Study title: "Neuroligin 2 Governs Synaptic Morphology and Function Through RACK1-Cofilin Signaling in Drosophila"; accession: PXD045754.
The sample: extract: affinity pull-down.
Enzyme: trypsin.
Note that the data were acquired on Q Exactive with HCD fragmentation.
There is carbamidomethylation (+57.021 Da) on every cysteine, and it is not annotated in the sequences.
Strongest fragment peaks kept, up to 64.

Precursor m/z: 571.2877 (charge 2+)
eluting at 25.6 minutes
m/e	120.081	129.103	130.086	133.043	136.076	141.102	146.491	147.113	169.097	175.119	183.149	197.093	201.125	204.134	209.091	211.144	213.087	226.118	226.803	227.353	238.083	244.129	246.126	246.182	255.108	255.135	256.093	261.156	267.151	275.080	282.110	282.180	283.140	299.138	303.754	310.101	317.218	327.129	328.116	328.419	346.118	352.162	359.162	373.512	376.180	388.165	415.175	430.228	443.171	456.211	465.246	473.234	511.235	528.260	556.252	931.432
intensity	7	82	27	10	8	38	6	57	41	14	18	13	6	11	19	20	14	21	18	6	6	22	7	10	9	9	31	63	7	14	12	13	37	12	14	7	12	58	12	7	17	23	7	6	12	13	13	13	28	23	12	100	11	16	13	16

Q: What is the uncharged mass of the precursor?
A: Computed: 1140.561 Da. Method: (m/z − 1.00728) × 2.

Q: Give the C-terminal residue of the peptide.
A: K, that is, lysine.

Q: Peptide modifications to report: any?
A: No, nothing to report.

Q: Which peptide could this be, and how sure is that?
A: LPANCIPDNK
Probability: 0.99

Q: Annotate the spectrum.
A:
473.234 y4
129.103 y1-H2O
261.156 y2
327.129 internal PDN
147.113 y1
283.140 internal PAN
443.171 internal PANC
130.086 y1-NH3
456.211 y4-NH3
244.129 y2-NH3
211.144 b2
183.149 a2
346.118 internal ANC
528.260 a5
931.432 y8
282.180 b3
388.165 internal NCI
556.252 b5
376.180 y3
133.043 Imm-C(cam)

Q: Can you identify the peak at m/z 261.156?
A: At m/z 261.156 the ion is y2, which denotes the last 2 residues (NK), charge 1+.

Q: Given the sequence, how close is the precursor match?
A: Since the calculated m/z is 571.2871, the error works out to +1.0 ppm.

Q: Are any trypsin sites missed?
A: Missed cleavages: none.